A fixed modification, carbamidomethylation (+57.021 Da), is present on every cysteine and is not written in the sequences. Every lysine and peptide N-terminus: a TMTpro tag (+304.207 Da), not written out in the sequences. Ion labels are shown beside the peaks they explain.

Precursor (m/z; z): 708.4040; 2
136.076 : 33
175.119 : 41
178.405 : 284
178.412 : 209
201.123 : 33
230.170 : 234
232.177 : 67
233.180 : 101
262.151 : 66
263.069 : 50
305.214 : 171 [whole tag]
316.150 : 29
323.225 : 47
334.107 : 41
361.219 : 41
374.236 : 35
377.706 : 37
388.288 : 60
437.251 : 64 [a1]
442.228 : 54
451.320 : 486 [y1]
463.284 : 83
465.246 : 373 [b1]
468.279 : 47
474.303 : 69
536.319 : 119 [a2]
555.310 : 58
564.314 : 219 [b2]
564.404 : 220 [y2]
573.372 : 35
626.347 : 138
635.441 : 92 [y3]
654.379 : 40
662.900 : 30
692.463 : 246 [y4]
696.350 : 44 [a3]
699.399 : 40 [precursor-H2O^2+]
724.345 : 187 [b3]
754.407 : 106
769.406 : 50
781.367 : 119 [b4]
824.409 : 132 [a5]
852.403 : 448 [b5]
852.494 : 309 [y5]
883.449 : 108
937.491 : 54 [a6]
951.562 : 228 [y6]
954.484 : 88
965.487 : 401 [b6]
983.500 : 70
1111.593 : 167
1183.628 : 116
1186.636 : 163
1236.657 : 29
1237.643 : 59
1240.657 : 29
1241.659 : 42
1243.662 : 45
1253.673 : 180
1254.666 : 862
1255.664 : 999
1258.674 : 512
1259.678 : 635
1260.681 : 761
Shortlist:
1. CVCGALK [0.99]
PTMs: only the fixed ones
Monoisotopic mass: 1414.7922 Da
Error: +0.9 ppm
Bonds covered: 6 of 6
Stretches of unproven order: none

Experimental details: The sample was taken from Homo sapiens. Recorded for this sample: strain: HCT116; material: cell lysate; extract: soluble fraction after 48-58 °C heat gradient; multiplexed treatments: water control, O-acetyl-ADP-ribose, ADP-ribose, nicotinamide, NAD, AMP (1 mM each). Proteolysis was carried out with trypsin. Spectra were recorded on Orbitrap Fusion Lumos using HCD fragmentation.